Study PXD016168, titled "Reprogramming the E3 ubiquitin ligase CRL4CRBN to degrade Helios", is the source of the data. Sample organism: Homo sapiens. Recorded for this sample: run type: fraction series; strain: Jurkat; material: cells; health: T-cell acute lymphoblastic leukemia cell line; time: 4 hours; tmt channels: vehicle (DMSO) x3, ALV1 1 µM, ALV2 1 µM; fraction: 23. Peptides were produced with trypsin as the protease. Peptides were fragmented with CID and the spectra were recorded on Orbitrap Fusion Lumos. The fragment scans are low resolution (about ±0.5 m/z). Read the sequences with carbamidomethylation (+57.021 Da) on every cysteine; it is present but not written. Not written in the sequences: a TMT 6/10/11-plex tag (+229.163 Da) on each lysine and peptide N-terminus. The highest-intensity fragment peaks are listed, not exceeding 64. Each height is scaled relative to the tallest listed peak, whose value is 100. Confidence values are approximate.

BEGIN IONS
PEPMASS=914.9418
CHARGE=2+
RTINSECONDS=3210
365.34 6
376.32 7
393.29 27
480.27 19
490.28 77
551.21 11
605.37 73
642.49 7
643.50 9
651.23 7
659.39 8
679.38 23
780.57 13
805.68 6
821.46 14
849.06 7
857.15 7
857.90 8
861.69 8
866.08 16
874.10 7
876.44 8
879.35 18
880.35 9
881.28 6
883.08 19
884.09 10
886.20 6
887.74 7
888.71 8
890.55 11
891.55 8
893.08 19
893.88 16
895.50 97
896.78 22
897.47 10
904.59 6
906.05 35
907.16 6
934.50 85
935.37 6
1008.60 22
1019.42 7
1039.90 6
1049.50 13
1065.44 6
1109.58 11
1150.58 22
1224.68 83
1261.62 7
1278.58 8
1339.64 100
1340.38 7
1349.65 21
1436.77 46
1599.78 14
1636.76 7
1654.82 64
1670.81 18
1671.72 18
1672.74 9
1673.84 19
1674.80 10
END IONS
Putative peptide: YSAQTDITDDSLDR, confident, 99%
Elemental formula: C73[13C]4H122N19[15N]O31; Monoisotopic mass: 1827.8689 Da; Mass error: +0.1 ppm; Share of listed intensity explained: 69%; Cleavages seen: 11 of 13; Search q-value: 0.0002; Taxon: Homo sapiens; Order not fixed by the main ion series: S11-D13
Fragment ions:
y4: 490.28
y5: 605.37
y7: 821.46
y8: 934.50
y9: 1049.50
y10: 1150.58
y11: 1278.58
y12: 1349.65
y13: 1436.77
b1: 393.29
b2: 480.27
b3: 551.21
b4: 679.38
b5: 780.57
b6: 895.50
b7: 1008.60
b8: 1109.58
b9: 1224.68
b10: 1339.64
b13: 1654.82
y11-NH3: 1261.62
b13-H2O: 1636.76
a1: 365.34
parent-H2O(2+): 906.05
y8 iso1: 935.37